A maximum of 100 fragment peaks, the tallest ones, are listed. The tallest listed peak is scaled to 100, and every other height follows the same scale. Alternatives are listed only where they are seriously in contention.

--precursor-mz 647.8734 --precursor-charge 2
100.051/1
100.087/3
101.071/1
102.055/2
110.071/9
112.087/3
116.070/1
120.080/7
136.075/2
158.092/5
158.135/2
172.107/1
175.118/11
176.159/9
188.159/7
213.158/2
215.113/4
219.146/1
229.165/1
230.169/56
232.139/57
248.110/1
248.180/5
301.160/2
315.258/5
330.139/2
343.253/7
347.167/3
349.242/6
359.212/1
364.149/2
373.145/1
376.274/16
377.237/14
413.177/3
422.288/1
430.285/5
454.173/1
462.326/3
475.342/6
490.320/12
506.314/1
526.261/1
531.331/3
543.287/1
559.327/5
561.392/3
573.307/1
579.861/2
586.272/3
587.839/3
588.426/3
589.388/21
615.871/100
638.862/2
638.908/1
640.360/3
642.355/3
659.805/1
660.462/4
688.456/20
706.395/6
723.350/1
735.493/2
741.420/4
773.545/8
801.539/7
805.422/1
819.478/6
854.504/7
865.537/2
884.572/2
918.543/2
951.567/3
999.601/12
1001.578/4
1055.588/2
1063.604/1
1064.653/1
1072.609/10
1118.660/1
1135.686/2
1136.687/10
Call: [TMT6plex]-FLVVIM[Oxidation]DGR (0.99)
Formula: C56[13C]4H100N13[15N]O15S
Theoretical neutral mass: 1293.7318 Da
Precursor error: +0.4 ppm
Share of listed intensity explained: 68%
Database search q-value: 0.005
Protein match: VWFA domain-containing protein (NEMVEDRAFT_v1g207953, A7S7E3)
Location: 8443-8451
Taxon: Nematostella vectensis
Labelled peaks:
615.871 → precursor-CH4SO++
232.139 → y2
230.169 → whole tag
589.388 → b3
688.456 → b4
377.237 → b1
999.601 → b7-CH4SO
490.320 → b2
175.118 → y1
773.545 → a5
801.539 → b5
120.080 → immonium F
854.504 → y8-CH4SO
349.242 → a1
158.092 → y1-NH3
741.420 → y7-CH4SO
215.113 → y2-NH3
660.462 → a4
561.392 → a3
642.355 → y6-CH4SO
112.087 → immonium R-NH3
347.167 → y3
462.326 → a2
330.139 → y3-NH3
884.572 → b6-CH4SO
638.862 → precursor-H2O++
543.287 → y5-CH4SO
1063.604 → b7
805.422 → y7

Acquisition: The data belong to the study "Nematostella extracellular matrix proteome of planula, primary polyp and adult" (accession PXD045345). Organism: Nematostella vectensis. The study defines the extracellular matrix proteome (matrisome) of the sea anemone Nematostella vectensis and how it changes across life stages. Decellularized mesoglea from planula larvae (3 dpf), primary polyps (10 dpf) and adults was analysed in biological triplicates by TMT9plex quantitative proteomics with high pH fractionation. Sample details: material: decellularized mesoglea (extracellular matrix). Digested with trypsin. Measurements were performed with Q Exactive as the instrument.